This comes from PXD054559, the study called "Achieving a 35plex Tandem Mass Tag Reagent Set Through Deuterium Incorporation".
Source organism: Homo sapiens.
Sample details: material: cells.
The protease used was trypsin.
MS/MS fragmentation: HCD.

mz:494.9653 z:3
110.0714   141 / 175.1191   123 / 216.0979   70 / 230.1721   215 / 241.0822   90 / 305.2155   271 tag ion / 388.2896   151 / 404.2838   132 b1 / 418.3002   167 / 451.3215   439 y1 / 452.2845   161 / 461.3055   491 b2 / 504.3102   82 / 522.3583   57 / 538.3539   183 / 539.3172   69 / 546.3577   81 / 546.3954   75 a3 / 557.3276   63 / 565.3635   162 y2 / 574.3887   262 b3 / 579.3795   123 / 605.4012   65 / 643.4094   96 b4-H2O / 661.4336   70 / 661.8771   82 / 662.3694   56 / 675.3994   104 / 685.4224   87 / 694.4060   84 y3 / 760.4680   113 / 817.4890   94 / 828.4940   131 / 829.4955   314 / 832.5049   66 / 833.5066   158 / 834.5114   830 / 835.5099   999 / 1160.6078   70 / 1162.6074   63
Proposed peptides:
1. (tmtpro)-VGISQENK(tmtpro) (prob. 0.99)
Monoisotopic mass: 1481.8699 Da | Explained intensity: 28% | Bond coverage: 6 of 7 | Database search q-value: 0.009 | Observed mass: 1481.874 Da | Residues the ladder does not order: S4-Q5